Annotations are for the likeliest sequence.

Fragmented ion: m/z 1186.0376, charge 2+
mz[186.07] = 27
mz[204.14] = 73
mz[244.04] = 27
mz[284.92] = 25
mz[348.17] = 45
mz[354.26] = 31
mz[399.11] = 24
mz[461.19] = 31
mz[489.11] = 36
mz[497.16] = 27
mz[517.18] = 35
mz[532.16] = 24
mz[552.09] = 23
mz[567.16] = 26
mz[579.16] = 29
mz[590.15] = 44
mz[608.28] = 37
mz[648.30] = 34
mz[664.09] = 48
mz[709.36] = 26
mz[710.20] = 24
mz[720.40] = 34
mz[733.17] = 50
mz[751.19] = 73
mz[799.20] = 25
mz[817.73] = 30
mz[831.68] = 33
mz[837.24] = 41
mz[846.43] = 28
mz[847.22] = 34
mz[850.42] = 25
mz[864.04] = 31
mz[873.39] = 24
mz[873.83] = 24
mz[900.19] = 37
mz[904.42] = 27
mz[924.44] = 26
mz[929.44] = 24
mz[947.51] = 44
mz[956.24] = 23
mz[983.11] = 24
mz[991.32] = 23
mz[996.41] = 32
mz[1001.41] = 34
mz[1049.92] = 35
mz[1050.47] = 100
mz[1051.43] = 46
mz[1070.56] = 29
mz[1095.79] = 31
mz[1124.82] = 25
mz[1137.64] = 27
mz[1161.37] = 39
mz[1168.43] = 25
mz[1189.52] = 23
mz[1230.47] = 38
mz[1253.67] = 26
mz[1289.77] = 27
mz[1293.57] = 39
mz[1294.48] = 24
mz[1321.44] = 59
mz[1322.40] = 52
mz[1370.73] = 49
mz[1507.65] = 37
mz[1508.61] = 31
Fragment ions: 348.17 = y3 +NSK | 461.19 = y4 +L | 608.28 = y5 +F | 709.36 = y6 +T | 1050.47 = y9 +PPF | 1370.73 = y11 +C[+57.0215]C[+57.0215] | 1507.65 = y12 +H | 996.41 = y16^2 | 517.18 = b4 | 664.09 = b5 +F | 751.19 = b6 +S | 1001.41 = b8 +IH | 1161.37 = b9 +C[+57.0215] | 1321.44 = b10 +C[+57.0215] | 733.17 = b6-18 | 846.43 = b7-18 | 489.11 = a4 | 1051.43 = y9 13C | 1322.40 = b10 13C | 1508.61 = y12 13C
Plausible peptides:
  YSEHFSIHC[+57.0215]C[+57.0215]PPFTFLNSK (99%)
Modifications: carbamidomethylation on C9 and carbamidomethylation on C10
Share of listed intensity explained: 40%
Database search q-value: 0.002
Protein: Myelin-associated oligodendrocyte basic protein (MOBP, Q13875)
Protein's organism: Homo sapiens
Observed mass: 2370.061 Da
Stretches of unproven order: Y1-E3, P11-F13, N17-K19

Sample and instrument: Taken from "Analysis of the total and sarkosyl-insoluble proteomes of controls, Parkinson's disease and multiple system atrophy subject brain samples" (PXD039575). Sample species: Homo sapiens. Brain extracts (total solubilized or sarkosyl-insoluble) in Laemmli buffer, short SDS-PAGE stacking, in-gel trypsin digestion; nanoLC C18 4-40% gradient over 105 min, Orbitrap Fusion Lumos positive DDA, HCD, ion-trap MS/MS, label-free quantification. Proteolytic enzyme: trypsin. For these measurements the instrument was Orbitrap Fusion Lumos and fragmentation was done by HCD. MS2 resolution: low (0.5 m/z tolerance).